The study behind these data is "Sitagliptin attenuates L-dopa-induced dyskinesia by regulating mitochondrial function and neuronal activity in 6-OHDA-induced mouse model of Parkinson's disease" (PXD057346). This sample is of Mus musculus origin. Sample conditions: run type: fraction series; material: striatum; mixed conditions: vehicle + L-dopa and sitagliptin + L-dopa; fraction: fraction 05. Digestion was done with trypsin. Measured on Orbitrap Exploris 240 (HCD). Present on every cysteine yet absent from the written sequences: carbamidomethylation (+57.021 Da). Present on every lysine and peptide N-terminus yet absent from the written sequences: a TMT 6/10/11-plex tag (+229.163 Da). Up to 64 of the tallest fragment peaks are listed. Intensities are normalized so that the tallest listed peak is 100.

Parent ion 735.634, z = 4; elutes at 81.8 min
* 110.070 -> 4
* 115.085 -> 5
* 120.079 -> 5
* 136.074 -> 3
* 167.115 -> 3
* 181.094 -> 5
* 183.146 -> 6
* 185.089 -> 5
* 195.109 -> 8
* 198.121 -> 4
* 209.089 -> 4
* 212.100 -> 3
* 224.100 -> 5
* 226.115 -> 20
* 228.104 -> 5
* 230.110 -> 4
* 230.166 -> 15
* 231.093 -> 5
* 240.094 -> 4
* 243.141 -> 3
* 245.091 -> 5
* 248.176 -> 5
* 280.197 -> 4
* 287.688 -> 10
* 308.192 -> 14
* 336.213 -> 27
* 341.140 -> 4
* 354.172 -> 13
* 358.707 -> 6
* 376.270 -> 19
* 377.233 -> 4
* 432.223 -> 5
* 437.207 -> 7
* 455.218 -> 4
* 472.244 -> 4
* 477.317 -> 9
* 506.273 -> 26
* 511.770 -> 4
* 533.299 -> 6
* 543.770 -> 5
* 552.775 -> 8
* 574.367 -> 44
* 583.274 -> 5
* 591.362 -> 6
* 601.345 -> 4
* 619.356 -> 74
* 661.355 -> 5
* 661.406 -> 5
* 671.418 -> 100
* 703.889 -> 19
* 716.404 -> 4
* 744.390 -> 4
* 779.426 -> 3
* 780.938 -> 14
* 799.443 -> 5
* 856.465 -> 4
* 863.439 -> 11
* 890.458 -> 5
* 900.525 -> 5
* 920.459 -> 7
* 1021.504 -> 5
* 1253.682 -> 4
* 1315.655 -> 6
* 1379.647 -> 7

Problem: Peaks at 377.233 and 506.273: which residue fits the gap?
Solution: Peak-to-peak difference 129.040; matches glutamate (E), residue mass 129.043.

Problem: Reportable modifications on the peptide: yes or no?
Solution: Yes. The peptide carries the following: oxidation on M5.

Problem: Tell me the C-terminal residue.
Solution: Lysine, i.e. K.

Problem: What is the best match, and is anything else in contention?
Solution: FELPM(ox)GTTEQPPLPQQTQPPTK (confident)

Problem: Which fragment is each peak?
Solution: {"120.079": "immonium F", "167.115": "internal PP-CO", "195.109": "internal PP", "198.121": "internal QP-CO", "212.100": "internal QT-H2O", "226.115": "internal QP", "230.110": "internal QT", "230.166": "whole tag", "231.093": "internal TE", "245.091": "internal PM(ox)", "287.688": "y3++", "308.192": "internal PPL", "336.213": "y4++", "354.172": "internal PQQ", "376.270": "y1", "377.233": "b1", "455.218": "internal PQQT", "477.317": "y2", "506.273": "b2", "533.299": "internal PPLPQ", "574.367": "y3", "583.274": "internal PQQTQ", "591.362": "a3", "601.345": "b3-H2O", "619.356": "b3", "661.355": "internal PPLPQQ", "671.418": "y4", "716.404": "b4", "780.938": "y12++", "799.443": "b5-CH4SO", "856.465": "b6-CH4SO", "863.439": "b5", "900.525": "y6", "920.459": "b6", "1021.504": "b7", "1253.682": "y9", "1315.655": "b10-CH4SO", "1379.647": "b10"}

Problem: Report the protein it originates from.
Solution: Cleavage and polyadenylation specificity factor subunit 4 (Cpsf4, Q8BQZ5), residues 137 to 158.

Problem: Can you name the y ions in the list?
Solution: y1, y2, y3, y4, y6, y9 and y12.